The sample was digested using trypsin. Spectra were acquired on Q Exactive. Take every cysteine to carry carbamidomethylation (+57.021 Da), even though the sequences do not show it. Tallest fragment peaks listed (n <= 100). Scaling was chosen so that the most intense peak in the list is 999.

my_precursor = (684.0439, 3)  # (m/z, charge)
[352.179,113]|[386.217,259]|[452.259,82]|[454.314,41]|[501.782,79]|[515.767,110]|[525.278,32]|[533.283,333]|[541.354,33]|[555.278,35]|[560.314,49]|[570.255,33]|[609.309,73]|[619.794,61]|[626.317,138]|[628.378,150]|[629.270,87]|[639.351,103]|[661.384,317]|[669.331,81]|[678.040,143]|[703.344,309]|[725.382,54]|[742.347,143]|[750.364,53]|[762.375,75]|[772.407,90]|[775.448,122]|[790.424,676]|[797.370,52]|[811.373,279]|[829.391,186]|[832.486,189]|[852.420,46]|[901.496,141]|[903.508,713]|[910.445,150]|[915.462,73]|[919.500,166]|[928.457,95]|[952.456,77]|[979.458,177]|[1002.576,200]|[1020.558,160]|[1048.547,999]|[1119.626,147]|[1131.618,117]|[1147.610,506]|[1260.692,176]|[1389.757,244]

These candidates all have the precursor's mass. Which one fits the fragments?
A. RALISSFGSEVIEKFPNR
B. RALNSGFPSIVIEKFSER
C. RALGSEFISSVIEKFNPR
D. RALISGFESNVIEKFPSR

The answer is RALISSFGSEVIEKFPNR, option A.

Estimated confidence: secure
Peak annotations: 386.22 (y3) | 533.28 (y4) | 661.38 (y5) | 790.42 (y6) | 903.51 (y7) | 452.26 (y7^2) | 1002.58 (y8) | 1131.62 (y9) | 454.31 (b4) | 541.35 (b5) | 628.38 (b6) | 775.45 (b7) | 919.50 (b9) | 1048.55 (b10) | 1147.61 (b11) | 1260.69 (b12) | 1389.76 (b13) | 772.41 (y6-H2O) | 901.50 (b9-H2O) | 515.77 (b10-H2O^2) | 1119.63 (a11) | 678.04 (precursor-H2O^3)